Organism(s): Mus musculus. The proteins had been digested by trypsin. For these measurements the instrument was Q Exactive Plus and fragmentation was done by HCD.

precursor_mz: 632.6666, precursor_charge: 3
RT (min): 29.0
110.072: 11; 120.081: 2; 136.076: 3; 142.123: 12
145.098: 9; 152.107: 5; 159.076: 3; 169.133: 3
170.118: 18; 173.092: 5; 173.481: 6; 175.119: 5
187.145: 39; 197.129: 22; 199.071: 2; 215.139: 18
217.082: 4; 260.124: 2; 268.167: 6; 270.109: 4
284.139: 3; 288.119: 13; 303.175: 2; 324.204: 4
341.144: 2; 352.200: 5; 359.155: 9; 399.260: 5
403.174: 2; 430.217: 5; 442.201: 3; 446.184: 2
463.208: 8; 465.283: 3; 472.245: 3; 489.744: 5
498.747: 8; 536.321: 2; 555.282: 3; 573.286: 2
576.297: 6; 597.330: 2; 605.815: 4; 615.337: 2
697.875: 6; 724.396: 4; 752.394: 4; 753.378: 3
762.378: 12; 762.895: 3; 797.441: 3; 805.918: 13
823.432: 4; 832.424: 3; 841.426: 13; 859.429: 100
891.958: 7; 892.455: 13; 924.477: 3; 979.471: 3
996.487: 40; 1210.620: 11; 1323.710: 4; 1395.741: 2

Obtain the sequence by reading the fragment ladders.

The precursor sits at m/z 632.6666 with charge 3+, so the neutral mass is 1894.978 Da.

y ladder (C-terminus first), start = water + proton (19.018):
y1 175.119: +156.101 = R
y2 303.175: +128.056 = Q
y3 463.208: +160.033 = C(+57.02)
y4 576.297: +113.089 = L/I
y5 762.378: +186.081 = W
y6 859.429: +97.051 = P
y7 996.487: +137.058 = H
y? 1210.620: +214.133 = a gap, perhaps L/I + T
y? 1323.710: +113.090 = L/I
Whole peptide (MH+) minus the last y ion: 572.28 = a gap that this step does not resolve

b series from the N-terminal end, starting value H+ (1.007):
b2 215.139: +214.132 = a gap, perhaps L/I + T
b? 573.286: +358.147 = a gap that this step does not resolve

Reading, N- to C-terminus: (214.132 Da)(358.147 Da)L(214.133 Da)HPWLC(cam)QR (unresolved stretches are given as masses). L = Leu or Ile.

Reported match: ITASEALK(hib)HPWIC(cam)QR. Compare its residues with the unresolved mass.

- IT: calculated 214.132, observed 214.132
- ASEA: calculated 358.149, observed 358.147
- K(hib): calculated 214.132, observed 214.133
The peptide's calculated mass is 1894.972 Da.

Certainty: 90%
Fragment annotation: H immonium (110.072), int. TA-28 (145.098), int. AS (159.076), int. TA (173.092), y1 (175.119), a2 (187.145), b2-18 (197.129), int. SE-18 (199.071), b2 (215.139), int. SE (217.082), int. TAS (260.124), b3-18 (268.167), int. ASE-18 (270.109), int. PW (284.139), int. ASE (288.119), y2 (303.175), int. K(hib)H-28 (324.204), int. K(hib)H (352.200), int. ASEA (359.155), int. ALK(hib) (399.260), y6^2+ (430.217), y3-17 (446.184), y3 (463.208), int. LK(hib)H (465.283), y7^2+ (498.747), int. ALK(hib)H (536.321), b6-18 (555.282), b6 (573.286), y4 (576.297), y8^2+ (605.815), y10^2+ (697.875), y11-18^2+ (753.378), y5 (762.378), y12^2+ (805.918), y13-18^2+ (832.424), y13^2+ (841.426), y6 (859.429), y14^2+ (891.958), y14^2+ iso1 (892.455), y7-17 (979.471), y7 (996.487), y8 (1210.620), y9 (1323.710)